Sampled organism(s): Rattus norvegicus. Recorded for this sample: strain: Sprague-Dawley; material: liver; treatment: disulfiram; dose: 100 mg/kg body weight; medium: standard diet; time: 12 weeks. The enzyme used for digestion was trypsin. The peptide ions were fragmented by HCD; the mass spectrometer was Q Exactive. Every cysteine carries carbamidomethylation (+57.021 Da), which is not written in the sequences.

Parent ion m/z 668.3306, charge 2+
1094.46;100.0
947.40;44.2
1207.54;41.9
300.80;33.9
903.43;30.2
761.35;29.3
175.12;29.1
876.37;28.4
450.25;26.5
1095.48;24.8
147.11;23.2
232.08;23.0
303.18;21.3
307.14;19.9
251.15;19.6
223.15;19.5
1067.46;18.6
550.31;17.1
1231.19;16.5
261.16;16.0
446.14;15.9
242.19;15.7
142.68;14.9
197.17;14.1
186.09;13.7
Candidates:
#1 KLFADAEEEQR, probability 0.99
Modified residues: none
Theoretical neutral mass: 1334.6466 Da
Mass error: +0.0 ppm
Backbone bonds with an ion: 7 of 10
Source protein: Vesicle-fusing ATPase (Nsf, Q9QUL6)
Position in protein: 304-314
Protein's organism: Rattus norvegicus
Neutral mass: 1334.647 Da
Order taken from the database: A6-E9
Peak labels:
1094.46;100.0 [y9]
947.40;44.2 [y8]
1207.54;41.9 [y10]
300.80;33.9 [?]
903.43;30.2 [?]
761.35;29.3 [y6]
175.12;29.1 [y1]
876.37;28.4 [y7]
450.25;26.5 [?]
1095.48;24.8 [?]
147.11;23.2 [?]
232.08;23.0 [?]
303.18;21.3 [y2]
307.14;19.9 [?]
251.15;19.6 [?]
223.15;19.5 [?]
1067.46;18.6 [?]
550.31;17.1 [?]
1231.19;16.5 [?]
261.16;16.0 [int(LF)]
446.14;15.9 [?]
242.19;15.7 [b2]
142.68;14.9 [?]
197.17;14.1 [?]
186.09;13.7 [?]